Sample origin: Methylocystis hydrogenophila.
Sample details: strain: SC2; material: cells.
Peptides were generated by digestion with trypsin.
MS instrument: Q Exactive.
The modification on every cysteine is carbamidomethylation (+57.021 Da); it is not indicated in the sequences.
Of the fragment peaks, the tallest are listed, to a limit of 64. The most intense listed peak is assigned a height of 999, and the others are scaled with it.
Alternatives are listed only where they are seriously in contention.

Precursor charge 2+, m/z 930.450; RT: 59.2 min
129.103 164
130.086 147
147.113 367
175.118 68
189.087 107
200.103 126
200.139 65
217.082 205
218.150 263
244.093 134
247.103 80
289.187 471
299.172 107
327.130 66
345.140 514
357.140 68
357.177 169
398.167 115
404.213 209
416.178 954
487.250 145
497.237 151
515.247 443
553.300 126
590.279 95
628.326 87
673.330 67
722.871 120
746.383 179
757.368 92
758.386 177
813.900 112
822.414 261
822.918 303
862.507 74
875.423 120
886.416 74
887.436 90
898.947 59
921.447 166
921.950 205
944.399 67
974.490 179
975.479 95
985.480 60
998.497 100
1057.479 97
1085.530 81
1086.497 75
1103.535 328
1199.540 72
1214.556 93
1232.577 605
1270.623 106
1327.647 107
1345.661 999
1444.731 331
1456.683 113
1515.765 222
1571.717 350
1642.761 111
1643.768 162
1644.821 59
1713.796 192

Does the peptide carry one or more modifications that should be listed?
No, none to report.

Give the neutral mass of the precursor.
1858.885 Da, calculated as (m/z − 1.00728) × 2.

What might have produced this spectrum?
#1 SEQAVLEEVERGEDAAK: high

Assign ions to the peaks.
y(1)-H2O = 129.103, y(1)-NH3 = 130.086, y(1) = 147.113, a(2) = 189.087, int(QA) = 200.103, y(2)-H2O = 200.139, b(2) = 217.082, y(2) = 218.150, y(3) = 289.187, int(QAV) = 299.172, b(3)-H2O = 327.130, b(3) = 345.140, b(4)-H2O = 398.167, y(4) = 404.213, b(4) = 416.178, a(5) = 487.250, b(5)-H2O = 497.237, b(5) = 515.247, y(6) = 590.279, b(6) = 628.326, y(12)²⁺ = 673.330, y(13)²⁺ = 722.871, y(7) = 746.383, b(7) = 757.368, y(14)²⁺ = 758.386, y(15)-NH3²⁺ = 813.900, y(15)²⁺ = 822.414, y(15)²⁺ isotope = 822.918, y(8) = 875.423, b(8) = 886.416, p-H2O²⁺ = 921.447, p-H2O²⁺ isotope = 921.950, y(9) = 974.490, b(9) = 985.480, y(10)-H2O = 1085.530, y(10)-NH3 = 1086.497, y(10) = 1103.535, y(11)-H2O = 1214.556, y(11) = 1232.577, b(11) = 1270.623, b(12) = 1327.647, y(12) = 1345.661, y(13) = 1444.731, b(13) = 1456.683, y(14) = 1515.765, b(14) = 1571.717, b(15) = 1642.761, b(15) isotope = 1643.768, b(16) = 1713.796

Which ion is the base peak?
m/z 1345.661 is identified as y(12), representing the last 12 residues (LEEVERGEDAAK), charge 1+.

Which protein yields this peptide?
PA2169 family four-helix-bundle protein (F7D13_15465, A0ABX6EMV2, Methylocystis rosea), residues 90 to 106.